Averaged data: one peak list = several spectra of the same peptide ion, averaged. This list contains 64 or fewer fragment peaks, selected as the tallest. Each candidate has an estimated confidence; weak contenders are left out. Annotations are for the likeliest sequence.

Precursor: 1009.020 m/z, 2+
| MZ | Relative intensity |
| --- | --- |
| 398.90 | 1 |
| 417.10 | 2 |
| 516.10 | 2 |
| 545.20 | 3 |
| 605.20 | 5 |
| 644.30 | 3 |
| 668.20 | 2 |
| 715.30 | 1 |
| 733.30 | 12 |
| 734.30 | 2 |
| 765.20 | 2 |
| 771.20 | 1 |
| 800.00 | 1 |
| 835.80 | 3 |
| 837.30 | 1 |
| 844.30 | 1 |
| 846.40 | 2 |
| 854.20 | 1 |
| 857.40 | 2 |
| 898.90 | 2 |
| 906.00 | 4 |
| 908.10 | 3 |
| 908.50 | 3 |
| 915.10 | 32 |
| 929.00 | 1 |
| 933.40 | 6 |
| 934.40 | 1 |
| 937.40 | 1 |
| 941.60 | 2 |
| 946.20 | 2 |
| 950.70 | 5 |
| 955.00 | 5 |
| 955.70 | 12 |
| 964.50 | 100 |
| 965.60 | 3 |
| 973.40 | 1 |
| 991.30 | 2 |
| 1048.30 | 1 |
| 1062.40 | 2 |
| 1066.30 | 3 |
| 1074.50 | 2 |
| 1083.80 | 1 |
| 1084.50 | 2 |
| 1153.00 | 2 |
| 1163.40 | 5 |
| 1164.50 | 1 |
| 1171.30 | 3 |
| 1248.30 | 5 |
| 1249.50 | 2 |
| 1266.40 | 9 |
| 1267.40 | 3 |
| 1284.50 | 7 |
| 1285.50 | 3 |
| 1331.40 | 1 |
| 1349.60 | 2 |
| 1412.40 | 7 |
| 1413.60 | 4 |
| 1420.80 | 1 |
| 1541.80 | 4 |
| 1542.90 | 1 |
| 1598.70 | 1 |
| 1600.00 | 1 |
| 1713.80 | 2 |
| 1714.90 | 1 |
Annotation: 605.20 = y6, 733.30 = y7 +K, 846.40 = y8 +L, 933.40 = y9 +S, 1163.40 = y11 +TE, 1084.50 = b11, 1284.50 = b13 +SL, 1541.80 = b15 +KE, 915.10 = b18(2+) +GDD, 908.10 = y18-H2O(2+), 1266.40 = b13-H2O, 955.70 = b10 or b19-H2O(2+), 964.50 = b19(2+) or y19-H2O(2+), 734.30 = y7 isotope, 934.40 = y9 isotope, 1164.50 = y11 isotope, 1267.40 = b13-H2O isotope, 1285.50 = b13 isotope, 1542.90 = b15 isotope
Best hit: ALDAIIASVTESLKEGDDVA [0.99]
Modifications: none; Formula: C86H145N21O34; Calculated mass: 2016.0263 Da; Matched intensity: 68%; Cleavages seen: 7 of 19

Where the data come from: Species: Escherichia coli. Fragmentation | CID. Fragment m/z values are accurate only to about 0.5.